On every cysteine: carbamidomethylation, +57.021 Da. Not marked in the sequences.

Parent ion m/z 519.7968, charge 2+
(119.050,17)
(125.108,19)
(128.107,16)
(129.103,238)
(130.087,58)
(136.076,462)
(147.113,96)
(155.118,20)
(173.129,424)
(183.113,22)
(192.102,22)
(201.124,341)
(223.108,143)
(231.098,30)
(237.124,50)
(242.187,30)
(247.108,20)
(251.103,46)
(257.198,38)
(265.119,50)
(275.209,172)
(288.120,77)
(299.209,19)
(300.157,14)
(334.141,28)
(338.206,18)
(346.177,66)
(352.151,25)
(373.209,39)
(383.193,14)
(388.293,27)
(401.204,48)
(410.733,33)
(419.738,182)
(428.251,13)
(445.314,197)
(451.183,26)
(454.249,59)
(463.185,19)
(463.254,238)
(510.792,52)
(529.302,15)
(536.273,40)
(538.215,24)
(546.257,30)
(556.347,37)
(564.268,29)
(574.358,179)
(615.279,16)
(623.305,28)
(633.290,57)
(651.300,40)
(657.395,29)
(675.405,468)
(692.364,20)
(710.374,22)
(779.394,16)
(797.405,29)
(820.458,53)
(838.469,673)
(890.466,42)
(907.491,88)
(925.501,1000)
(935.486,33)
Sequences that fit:
1. ISYTEGLKK (99%)
Monoisotopic mass: 1037.5757 Da
Precursor error: +3.2 ppm
Share of listed intensity explained: 93%
Bond coverage: 8 of 8
Taxon: Homo sapiens
Stretches of unproven order: none
Interpreted peaks:
129.103 → y1-H2O
130.087 → y1-NH3
136.076 → Imm-Y
147.113 → y1
173.129 → a2
183.113 → b2-H2O
201.124 → b2
223.108 → int SY-CO
231.098 → int TE
237.124 → int YT-CO
242.187 → int LK
247.108 → int YT-H2O
251.103 → int SY
257.198 → y2-H2O
265.119 → int YT
275.209 → y2
288.120 → int TEG
299.209 → int GLK
300.157 → int EGL
334.141 → int SYT-H2O
338.206 → y6++
346.177 → b3-H2O
352.151 → int SYT
388.293 → y3
401.204 → int TEGL
410.733 → y7-H2O++
419.738 → y7++
428.251 → int EGLK
445.314 → y4
451.183 → int YTEG
454.249 → y8-H2O++
463.254 → y8++
510.792 → prec-H2O++
556.347 → y5-H2O
574.358 → y5
623.305 → a6
633.290 → b6-H2O
651.300 → b6
657.395 → y6-H2O
675.405 → y6
820.458 → y7-H2O
838.469 → y7
907.491 → y8-H2O
925.501 → y8

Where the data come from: The sample originates from Homo sapiens. These are HCD spectra.